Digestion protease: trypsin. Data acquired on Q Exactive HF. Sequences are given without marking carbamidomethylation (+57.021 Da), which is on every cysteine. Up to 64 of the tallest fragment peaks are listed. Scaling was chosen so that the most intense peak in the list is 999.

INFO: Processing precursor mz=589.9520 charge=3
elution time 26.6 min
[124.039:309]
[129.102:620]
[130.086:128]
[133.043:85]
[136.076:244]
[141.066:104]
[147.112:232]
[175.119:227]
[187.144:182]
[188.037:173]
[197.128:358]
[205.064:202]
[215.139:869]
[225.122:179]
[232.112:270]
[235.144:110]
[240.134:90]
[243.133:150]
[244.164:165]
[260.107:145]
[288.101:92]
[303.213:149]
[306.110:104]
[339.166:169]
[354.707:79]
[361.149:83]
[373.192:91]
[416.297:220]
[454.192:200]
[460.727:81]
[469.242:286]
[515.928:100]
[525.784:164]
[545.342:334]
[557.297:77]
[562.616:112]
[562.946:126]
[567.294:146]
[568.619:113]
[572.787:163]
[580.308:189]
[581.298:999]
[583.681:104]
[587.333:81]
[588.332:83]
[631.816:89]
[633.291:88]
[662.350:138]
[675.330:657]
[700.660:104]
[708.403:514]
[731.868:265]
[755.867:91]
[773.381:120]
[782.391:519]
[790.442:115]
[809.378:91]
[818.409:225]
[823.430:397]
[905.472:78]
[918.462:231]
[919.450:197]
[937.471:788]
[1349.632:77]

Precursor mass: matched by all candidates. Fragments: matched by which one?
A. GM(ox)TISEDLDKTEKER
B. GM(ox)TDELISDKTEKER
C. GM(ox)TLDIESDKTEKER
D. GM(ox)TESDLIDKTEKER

It's A: GM(ox)TISEDLDKTEKER. Matched b and y fragment ions: 12 for A, 8 for B, 10 for C and 8 for D.

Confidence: 99%
Interpreted peaks:
141.066  b2-CH4SO
175.119  y1
205.064  b2
288.101  b3-H2O
306.110  b3
567.294  y9^2
568.619  precursor-CH4SO^3
631.816  y10^2
662.350  y5
675.330  y11^2
731.868  y12^2
773.381  y13-H2O^2
782.391  y13^2
790.442  y6
905.472  y7
1349.632  y11
Probable co-eluting peptide: ELNDYEIRK (2+), giving y1 147.112, b2 243.133, y2 303.213, y3 416.297, y4 545.342, y5 708.403, y6 823.430, y7 937.471